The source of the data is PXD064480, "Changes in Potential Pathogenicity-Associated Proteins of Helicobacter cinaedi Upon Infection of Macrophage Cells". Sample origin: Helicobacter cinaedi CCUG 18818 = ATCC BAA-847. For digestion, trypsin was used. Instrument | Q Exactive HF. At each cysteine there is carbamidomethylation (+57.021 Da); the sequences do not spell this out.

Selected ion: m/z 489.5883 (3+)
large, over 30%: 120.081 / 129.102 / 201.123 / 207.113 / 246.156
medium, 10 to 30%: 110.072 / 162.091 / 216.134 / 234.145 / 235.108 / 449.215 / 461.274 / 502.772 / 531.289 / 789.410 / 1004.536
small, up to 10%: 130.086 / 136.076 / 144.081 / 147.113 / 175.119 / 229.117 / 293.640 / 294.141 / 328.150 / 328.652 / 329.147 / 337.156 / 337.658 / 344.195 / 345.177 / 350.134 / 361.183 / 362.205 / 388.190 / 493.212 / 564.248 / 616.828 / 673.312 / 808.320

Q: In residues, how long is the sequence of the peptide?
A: 13 amino acid residues.

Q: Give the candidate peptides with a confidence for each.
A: {"SFDISKDNVVQSK": "99%"}

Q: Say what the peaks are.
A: 147.113 y1; 234.145 y2; 362.205 y3; 461.274 y4; 789.410 y7; 1004.536 y9; 502.772 y9++; 616.828 y11++; 235.108 b2; 350.134 b3; 129.102 y1-H2O; 130.086 y1-NH3; 216.134 y2-H2O; 344.195 y3-H2O; 345.177 y3-NH3; 207.113 a2; 201.123 internal IS; 229.117 internal DI; 329.147 internal DNV; 120.081 imm. F

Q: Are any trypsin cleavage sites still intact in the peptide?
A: 1, namely after K6.

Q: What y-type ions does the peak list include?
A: y1, y2, y3, y4, y7, y9 and y11.